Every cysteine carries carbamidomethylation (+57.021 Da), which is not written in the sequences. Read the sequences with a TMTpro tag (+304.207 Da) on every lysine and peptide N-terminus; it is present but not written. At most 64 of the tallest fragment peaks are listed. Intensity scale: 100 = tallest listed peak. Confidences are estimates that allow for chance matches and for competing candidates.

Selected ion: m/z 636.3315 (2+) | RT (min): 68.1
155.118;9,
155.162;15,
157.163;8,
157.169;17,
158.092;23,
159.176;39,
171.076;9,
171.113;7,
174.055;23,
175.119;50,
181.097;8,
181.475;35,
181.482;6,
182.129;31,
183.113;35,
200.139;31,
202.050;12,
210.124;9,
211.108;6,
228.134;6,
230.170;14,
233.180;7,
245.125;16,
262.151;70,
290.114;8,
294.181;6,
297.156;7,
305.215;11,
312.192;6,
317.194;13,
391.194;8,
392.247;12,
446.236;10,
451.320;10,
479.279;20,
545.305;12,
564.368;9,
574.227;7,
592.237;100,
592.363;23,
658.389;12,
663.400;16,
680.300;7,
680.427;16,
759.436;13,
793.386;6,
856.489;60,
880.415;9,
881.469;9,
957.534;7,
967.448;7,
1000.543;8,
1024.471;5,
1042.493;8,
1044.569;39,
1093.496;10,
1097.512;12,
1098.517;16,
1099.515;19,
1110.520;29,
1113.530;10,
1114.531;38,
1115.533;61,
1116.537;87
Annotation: 175.119 (y1); 262.151 (y2); 391.194 (y3); 680.300 (y5); 793.386 (y6); 880.415 (y7); 392.247 (b1); 479.279 (b2); 592.363 (b3); 663.400 (b4); 881.469 (b5); 158.092 (y1-NH3); 245.125 (y2-NH3); 592.237 (y4-NH3); 564.368 (a3); 305.215 (tag ion)
Leading candidate: SSLAW(diox)ESR
ID confidence: 90%
PTMs: dioxidation on W5
Cleavages seen: 7 of 7
Protein match: Chondroitin sulfate proteoglycan 5 (Cspg5, Q71M36)
Species: Mus musculus
Precursor neutral mass: 1270.648 Da
Order not fixed by the main ion series: none

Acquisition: Species listed for the study: Homo sapiens and Mus musculus. Sample details: run type: fraction series; material: hippocampus; tmt channels: wild type and Crbn knockout mice (4 each); fraction: 7. Proteins were proteolysed with trypsin. These are HCD spectra acquired on Orbitrap Eclipse.